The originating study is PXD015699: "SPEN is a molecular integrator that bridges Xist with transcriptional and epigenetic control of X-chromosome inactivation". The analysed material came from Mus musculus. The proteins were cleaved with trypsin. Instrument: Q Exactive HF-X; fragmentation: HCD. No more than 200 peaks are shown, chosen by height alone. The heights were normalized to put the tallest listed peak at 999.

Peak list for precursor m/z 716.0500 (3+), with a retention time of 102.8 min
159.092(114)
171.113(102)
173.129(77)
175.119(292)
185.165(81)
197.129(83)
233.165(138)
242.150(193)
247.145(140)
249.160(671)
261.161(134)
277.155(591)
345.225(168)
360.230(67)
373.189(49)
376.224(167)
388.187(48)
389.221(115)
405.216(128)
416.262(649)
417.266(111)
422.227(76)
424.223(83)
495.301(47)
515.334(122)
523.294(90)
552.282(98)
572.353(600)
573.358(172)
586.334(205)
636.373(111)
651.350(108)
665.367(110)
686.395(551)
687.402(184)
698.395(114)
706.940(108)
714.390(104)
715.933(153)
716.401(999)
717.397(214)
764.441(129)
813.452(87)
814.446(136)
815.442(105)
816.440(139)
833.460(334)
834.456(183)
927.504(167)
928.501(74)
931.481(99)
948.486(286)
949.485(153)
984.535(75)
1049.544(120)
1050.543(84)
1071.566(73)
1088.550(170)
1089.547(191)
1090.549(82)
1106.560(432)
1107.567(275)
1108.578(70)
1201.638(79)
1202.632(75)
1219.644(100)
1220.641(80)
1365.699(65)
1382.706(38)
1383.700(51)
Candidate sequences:
* YLVFLQYLGTDFNGVAAVR - 99%
PTMs: none
Calculated mass: 2145.1259 Da
Precursor mass error: +1.1 ppm
Source protein: tRNA pseudouridine synthase-like 1 (Pusl1, A2ADA5)
Protein's organism: Mus musculus
Measured neutral mass: 2145.128 Da
What each peak is: 249.160 a2, 416.262 y4, 572.353 y6, 277.155 b2, 686.395 y7, 1106.560 y11, 833.460 y8, 175.119 y1, 948.486 y9, 1107.567 y11 13C, 242.150 int(LQ), 1089.547 y11-18 13C, 687.402 y7 13C, 573.358 y6 13C, 1088.550 y11-18, 345.225 y3, 376.224 b3, 927.504 b7, 949.485 y9 13C, 247.145 int(VF), 816.440 y8-17, 233.165 int(FL-28), 261.161 int(FL), 764.441 b6, 405.216 int(LQY), 515.334 y5, 1049.544 y10, 389.221 int(FLQ), 417.266 y4 13C, 636.373 b5, 171.113 int(LG), 1219.644 y12, 552.282 int(FLQY), 523.294 b4, 1050.543 y10 13C, 1090.549 y11-18 13C2, 1220.641 y12 13C, 1201.638 y12-18, 1202.632 y12-18 13C, 928.501 b7 13C, 1108.578 y11 13C2, 360.230 int(LVF), 1383.700 y13 13C, 1382.706 y13